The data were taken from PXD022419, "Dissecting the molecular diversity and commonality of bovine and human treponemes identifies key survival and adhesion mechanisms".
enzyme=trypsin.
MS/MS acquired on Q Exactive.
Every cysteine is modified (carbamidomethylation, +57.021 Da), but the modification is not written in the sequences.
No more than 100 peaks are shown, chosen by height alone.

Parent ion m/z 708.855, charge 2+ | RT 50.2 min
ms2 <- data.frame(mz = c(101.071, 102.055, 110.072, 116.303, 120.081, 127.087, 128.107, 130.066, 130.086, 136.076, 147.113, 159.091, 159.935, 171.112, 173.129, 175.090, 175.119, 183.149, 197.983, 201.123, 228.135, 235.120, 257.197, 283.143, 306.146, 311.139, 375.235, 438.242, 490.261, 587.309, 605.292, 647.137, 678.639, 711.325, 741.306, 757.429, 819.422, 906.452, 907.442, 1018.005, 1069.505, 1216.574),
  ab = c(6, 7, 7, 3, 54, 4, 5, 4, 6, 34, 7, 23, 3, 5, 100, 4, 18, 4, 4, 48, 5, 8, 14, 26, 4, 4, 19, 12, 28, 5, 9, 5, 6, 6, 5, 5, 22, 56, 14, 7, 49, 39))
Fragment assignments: 173.129 a2, 906.452 y8, 120.081 immonium F, 1069.505 y9, 201.123 b2, 1216.574 y10, 136.076 immonium Y, 490.261 y4, 283.143 internal FY-CO, 819.422 y7, 375.235 y3, 175.119 y1, 605.292 y5, 311.139 internal FY
Match: TVFYSTIDDSLR 0.99
Mods: none
Elemental formula: C63H97N15O22
Share of listed intensity explained: 73%
Cleavages seen: 8 of 11
Precursor neutral mass: 1415.695 Da